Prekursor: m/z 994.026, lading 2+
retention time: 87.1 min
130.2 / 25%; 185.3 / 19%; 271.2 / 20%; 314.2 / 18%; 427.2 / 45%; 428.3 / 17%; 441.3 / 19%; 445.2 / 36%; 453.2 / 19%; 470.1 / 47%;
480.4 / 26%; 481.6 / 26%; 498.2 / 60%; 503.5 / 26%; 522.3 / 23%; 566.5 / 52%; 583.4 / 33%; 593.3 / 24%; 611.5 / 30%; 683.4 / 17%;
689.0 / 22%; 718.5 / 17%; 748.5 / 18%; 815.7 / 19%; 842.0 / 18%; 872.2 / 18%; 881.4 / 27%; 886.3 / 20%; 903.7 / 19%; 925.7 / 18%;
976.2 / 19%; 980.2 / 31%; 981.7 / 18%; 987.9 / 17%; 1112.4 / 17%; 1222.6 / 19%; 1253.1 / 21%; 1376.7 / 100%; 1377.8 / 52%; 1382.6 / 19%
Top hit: ALAGGGALPDIGLYC(cam)LNGVR (0.90)
Elemental formula: C87H143N25O26S
Calculated mass: 1986.0357 Da
Backbone bonds with an ion: 7 of 19
Precursor neutral mass: 1986.037 Da
Assignments:
445.2,y4
718.5,y6
881.4,y7
1376.7,y12
689.0,y12^2
185.3,b2
427.2,b6
498.2,b7
611.5,b8
314.2,y3-NH3
593.3,b8-H2O
428.3,b6 iso1
1377.8,y12 iso1

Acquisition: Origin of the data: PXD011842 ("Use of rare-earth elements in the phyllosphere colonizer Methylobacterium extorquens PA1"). Sample source (organism): Methylorubrum extorquens PA1. Experimental condition: strain: PA1; material: bacterial cells; setting: in planta (Arabidopsis thaliana phyllosphere). Digestion was done with trypsin. Acquisition details: instrument Orbitrap Fusion, fragmentation HCD. MS2 resolution: low (0.5 m/z tolerance).